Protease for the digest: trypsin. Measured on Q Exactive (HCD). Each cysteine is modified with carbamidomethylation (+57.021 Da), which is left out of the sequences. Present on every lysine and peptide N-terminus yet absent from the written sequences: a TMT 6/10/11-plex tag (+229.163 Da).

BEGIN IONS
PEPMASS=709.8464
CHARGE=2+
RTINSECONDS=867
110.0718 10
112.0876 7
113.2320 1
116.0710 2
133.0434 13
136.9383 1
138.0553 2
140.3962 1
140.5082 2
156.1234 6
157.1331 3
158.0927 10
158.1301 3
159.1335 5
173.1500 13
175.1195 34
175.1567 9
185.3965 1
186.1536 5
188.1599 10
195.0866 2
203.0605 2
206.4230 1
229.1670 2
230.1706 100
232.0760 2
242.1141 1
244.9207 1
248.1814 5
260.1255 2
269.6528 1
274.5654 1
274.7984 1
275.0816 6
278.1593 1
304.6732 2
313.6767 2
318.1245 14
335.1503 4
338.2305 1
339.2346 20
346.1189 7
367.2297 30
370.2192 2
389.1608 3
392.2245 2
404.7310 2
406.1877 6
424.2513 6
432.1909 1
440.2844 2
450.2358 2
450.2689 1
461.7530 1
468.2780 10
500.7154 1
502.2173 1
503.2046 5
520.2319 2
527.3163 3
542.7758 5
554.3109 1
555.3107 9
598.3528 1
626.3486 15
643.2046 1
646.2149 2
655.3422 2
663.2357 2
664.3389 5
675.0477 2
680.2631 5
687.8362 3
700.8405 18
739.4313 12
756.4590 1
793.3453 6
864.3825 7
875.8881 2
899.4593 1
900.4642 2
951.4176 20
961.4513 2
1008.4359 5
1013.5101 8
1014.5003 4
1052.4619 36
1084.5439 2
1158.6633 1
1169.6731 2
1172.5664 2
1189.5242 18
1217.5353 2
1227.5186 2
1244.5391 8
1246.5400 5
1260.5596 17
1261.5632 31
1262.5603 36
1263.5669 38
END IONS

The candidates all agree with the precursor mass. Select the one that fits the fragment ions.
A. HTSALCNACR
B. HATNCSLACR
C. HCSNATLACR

A - HTSALCNACR.

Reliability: 0.99
Ion assignments: y1+ at 175.1195, y2+ at 335.1503, y3+ at 406.1877, y4+ at 520.2319, y5+ at 680.2631, y6+ at 793.3453, y7+ at 864.3825, y8+ at 951.4176, y9+ at 1052.4619, b1+ at 367.2297, b2+ at 468.2780, b3+ at 555.3107, b4+ at 626.3486, b5+ at 739.4313, b5++ at 370.2192, b6+ at 899.4593, b6++ at 450.2358, b7+ at 1013.5101, b8+ at 1084.5439, b8++ at 542.7758, y1-NH3+ at 158.0927, y2-NH3+ at 318.1245, y3-NH3+ at 389.1608, y4-H2O+ at 502.2173, y4-NH3+ at 503.2046, y5-NH3+ at 663.2357, b2-H2O+ at 450.2689, a1+ at 339.2346, a2+ at 440.2844, a3+ at 527.3163, a4+ at 598.3528, p-H2O++ at 700.8405, internal AC at 232.0760, internal TSA-H2O at 242.1141, internal TSA at 260.1255, internal CN at 275.0816, internal CNA at 346.1189, internal SALC at 432.1909, imm(H) at 110.0718, imm(R-NH3) at 112.0876, imm(C(cam)) at 133.0434, cleaved tag at 230.1706